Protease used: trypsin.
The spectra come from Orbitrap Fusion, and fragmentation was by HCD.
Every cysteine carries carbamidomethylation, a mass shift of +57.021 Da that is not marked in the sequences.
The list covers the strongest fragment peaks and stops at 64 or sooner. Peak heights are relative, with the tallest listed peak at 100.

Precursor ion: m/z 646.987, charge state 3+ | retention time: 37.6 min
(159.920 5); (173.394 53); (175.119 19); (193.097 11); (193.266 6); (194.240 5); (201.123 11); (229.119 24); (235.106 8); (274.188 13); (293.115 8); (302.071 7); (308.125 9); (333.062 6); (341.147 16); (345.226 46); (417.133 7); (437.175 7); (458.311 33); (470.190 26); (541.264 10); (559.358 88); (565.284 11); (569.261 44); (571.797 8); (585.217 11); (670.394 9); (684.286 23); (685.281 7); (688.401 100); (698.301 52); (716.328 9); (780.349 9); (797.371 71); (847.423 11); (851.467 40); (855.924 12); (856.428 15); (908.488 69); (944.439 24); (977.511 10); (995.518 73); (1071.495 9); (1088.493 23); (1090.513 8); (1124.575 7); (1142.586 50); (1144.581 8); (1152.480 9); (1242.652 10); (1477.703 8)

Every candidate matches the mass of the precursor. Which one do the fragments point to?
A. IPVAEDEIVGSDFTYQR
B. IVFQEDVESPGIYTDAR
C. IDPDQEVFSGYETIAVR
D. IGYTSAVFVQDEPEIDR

C
Ion types: b and y; matched: 1 for A, 2 for B, 18 for C and 1 for D.

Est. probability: 0.99
Peak annotations:
175.12: y1
201.12: a2
229.12: b2
235.11: internal FS
274.19: y2
293.12: internal YE
308.13: internal SGY
341.15: internal PDQ
345.23: y3
458.31: y4
470.19: internal PDQE
541.26: a5
559.36: y5
569.26: b5
571.80: y10++
670.39: y6-H2O
688.40: y6
698.30: b6
716.33: internal PDQEVF
780.35: b7-NH3
797.37: b7
851.47: y7
855.92: y15++
856.43: y15++ iso1
908.49: y8
944.44: b8
977.51: y9-H2O
995.52: y9
1088.49: b10
1124.58: y10-H2O
1142.59: y10